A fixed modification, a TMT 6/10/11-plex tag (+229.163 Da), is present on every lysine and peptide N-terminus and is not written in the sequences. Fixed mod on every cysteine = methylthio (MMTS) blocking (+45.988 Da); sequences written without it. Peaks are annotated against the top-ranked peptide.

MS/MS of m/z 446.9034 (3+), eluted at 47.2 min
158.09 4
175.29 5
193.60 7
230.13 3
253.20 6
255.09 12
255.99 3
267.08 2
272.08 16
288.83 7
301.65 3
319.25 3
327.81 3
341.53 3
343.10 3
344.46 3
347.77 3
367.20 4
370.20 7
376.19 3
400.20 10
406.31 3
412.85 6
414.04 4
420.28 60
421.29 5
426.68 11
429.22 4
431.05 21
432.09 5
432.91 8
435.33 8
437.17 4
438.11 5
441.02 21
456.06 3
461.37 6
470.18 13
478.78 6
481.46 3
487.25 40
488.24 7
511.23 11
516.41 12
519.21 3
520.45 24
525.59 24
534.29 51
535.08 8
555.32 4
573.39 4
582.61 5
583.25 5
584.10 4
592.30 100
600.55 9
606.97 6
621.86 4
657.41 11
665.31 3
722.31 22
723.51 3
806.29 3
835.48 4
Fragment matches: 272.08: y2 +PR; 400.20: y3 +Q; 487.25: y4 +S; 600.55: y5 +L; 657.41: y6 +G; 806.29: y7 +C; 370.20: b4^2+; 426.68: b5^2+ +L; 534.29: b7^2+ +SQ; 255.09: y2-NH3; 516.41: b2-NH3; 665.31: b3-NH3; 722.31: b4-NH3; 470.18: b6^2+ or y4-NH3; 441.02: p-H2O^3+; 488.24: y4 isotope
Suggested sequence: RFCGLSQPR
Match probability: 0.99
Calculated monoisotopic mass: 1337.6899 Da
Mass error: -1.2 ppm
Share of listed intensity explained: 37%
Bonds covered: 6 of 8
Protein: Eosinophil peroxidase (EPX, P11678)
Protein positions: 576-584
Stretches of unproven order: R1-F2, P8-R9

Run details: Sample organism: Homo sapiens. Recorded for this sample: material: decellularised tumour scaffold; clinical group: myxoid liposarcoma. Digestion: trypsin. Recorded with CID fragmentation (instrument: Orbitrap Fusion). Low-resolution MS/MS; allow 0.5 m/z on fragment masses.